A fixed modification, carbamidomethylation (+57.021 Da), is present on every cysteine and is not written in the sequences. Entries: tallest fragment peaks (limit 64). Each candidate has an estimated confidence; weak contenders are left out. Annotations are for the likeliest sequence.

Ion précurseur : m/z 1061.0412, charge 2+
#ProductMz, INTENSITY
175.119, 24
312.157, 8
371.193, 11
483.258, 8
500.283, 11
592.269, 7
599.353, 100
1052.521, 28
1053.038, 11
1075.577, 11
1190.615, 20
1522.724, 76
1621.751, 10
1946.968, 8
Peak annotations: [(175.119, "y(1)"), (500.283, "y(4)"), (599.353, "y(5)"), (1075.577, "y(9)"), (1190.615, "y(10)"), (1522.724, "b(13)"), (1946.968, "b(17)"), (483.258, "y(4)-17"), (1052.521, "precursor-17^2"), (312.157, "DVP internal")]
Best hit: INFNNATRDTIFDVPVER
Posterior probability: 90%
PTMs: none; Molecular formula: C93H145N27O30; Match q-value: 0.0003; From protein: Gamma-butyrobetaine dioxygenase (BBOX1, O75936); Measured neutral mass: 2120.068 Da; Stretches of unproven order: I1-R8, T10-D13, P15-E17

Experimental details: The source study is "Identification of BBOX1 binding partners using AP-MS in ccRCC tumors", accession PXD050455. Source organism: Homo sapiens. The sample: material: cell-derived xenograft tumor; extract: HA-agarose immunoprecipitate, tryptic digest. Protein cleavage by trypsin. The measurements used Q Exactive HF as the mass spectrometer and HCD for fragmentation.